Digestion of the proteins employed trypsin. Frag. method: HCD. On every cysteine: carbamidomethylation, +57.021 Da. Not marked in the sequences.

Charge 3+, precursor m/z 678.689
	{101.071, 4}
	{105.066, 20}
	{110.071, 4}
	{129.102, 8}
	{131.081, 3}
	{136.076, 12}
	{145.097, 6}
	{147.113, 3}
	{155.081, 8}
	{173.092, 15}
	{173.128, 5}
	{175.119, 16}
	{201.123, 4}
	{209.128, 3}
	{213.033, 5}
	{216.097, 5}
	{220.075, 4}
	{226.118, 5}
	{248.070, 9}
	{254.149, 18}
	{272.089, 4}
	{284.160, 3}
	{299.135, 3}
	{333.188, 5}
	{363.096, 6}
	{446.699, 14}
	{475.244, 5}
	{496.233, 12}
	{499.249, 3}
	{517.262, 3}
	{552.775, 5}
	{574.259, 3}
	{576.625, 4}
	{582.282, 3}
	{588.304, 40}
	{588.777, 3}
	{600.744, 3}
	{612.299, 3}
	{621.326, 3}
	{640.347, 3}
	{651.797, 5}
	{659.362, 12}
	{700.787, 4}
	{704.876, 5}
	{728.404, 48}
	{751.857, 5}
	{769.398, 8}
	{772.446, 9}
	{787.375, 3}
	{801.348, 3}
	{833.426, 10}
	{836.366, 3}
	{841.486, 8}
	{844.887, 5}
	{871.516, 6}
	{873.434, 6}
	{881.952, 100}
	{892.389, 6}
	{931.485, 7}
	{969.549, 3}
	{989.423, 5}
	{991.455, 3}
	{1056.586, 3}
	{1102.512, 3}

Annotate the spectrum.
175.119 = y1 +R, 475.244 = y3 +YH, 659.362 = y5 +AL, 772.446 = y6 +I, 871.516 = y7 +V, 704.876 = y11++, 769.398 = y12++ +E, 833.426 = y13++ +Q, 881.952 = y14++ +P, 588.304 = y14+++, 931.485 = y15++ +V, 621.326 = y15+++, 173.092 = b2 +AT, 873.434 = y14-NH3++, 155.081 = b2-H2O, 254.149 = b3-H2O, 145.097 = a2, 173.128 = TV-CO internal, 201.123 = TV internal, 226.118 = PQ internal, 101.071 = Q immonium, 110.071 = H immonium, 136.076 = Y immonium

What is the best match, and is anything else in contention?
ATVPQEERHDVIALYHR (almost certain, 99%)